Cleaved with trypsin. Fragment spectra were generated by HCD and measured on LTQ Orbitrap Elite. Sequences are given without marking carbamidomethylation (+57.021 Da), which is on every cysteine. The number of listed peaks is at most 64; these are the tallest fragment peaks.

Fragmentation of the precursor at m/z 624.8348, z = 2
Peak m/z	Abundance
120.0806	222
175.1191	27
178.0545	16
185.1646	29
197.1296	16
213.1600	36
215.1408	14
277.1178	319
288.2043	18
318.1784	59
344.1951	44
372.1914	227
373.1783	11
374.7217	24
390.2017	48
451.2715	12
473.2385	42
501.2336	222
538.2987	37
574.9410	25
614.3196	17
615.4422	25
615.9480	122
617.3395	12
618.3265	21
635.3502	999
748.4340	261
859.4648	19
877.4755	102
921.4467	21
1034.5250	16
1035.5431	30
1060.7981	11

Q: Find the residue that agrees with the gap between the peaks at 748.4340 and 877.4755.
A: That is a gap of 129.0415, so it matches glutamate (E) (residue mass 129.0426).

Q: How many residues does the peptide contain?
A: 10 residues long.

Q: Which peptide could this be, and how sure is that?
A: [Gln->pyro-Glu]-QLFELPSYIR
Reliability: 99%

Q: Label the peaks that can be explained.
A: 120.08 (imm(F)), 175.12 (y1), 197.13 (a2), 277.12 (int. FE), 288.20 (y2), 318.18 (y5^2), 344.20 (a3), 372.19 (b3), 374.72 (y6^2), 390.20 (int. LFE), 451.27 (y3), 473.24 (a4), 501.23 (b4), 538.30 (y4), 614.32 (b5), 617.34 (y5-18), 618.33 (y5-17), 635.35 (y5), 748.43 (y6), 859.46 (y7-18), 877.48 (y7)

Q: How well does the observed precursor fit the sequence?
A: Theory gives m/z 624.8348; the error is then 0.0 ppm.

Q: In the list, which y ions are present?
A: y1, y2, y3, y4, y5, y6 and y7.

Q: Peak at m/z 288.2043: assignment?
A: m/z 288.2043 represents y2, namely the last 2 residues (IR), charge 1+.

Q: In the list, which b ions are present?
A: b3, b4 and b5.